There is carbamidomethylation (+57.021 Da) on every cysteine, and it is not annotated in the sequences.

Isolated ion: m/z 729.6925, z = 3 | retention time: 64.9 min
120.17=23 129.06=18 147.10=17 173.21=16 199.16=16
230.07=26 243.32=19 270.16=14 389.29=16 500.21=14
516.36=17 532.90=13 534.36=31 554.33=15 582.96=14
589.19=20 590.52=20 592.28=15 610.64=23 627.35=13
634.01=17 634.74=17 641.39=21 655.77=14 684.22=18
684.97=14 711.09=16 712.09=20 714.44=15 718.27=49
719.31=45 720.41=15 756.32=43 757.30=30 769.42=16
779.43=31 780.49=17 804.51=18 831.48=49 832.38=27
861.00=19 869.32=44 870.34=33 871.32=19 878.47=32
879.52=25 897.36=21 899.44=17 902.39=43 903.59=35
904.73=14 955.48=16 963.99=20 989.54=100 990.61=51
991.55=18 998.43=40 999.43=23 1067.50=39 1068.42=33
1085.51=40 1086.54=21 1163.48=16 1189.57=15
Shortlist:
  RPEDQ[+0.9840]ELESLSAIEAELEK: 90%
Chemical formula: C92H151N23O38 | Monoisotopic mass: 2186.0590 Da | Matched intensity: 47% | Bond coverage: 12 of 18 | From protein: Chromogranin-A (CHGA, P10645)
Fragment ions:
989.54: y(9)
990.61: y(9) 13C
831.48: y(7)
718.27: y(6)
869.32: b(7)
756.32: b(6)
902.39: y(8)
1085.51: b(9)
998.43: b(8)
1067.50: b(9)-H2O
1068.42: b(9)-H2O 13C
534.36: b(9)-H2O(2+)
832.38: y(7) 13C
999.43: b(8) 13C
1086.54: b(9) 13C
589.19: y(5)
129.06: y(1)-H2O or a(1)
147.10: y(1)
389.29: y(3)
1189.57: y(11)
500.21: b(8)(2+) or y(4)-H2O
627.35: b(5)

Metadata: Taxonomy: Homo sapiens. Sample details: material: cerebrospinal fluid. The peptides come from proteins digested with trypsin. Instrument = Orbitrap Fusion Lumos; fragmentation = HCD. Fragments were measured at unit resolution, so match them within 0.5 m/z.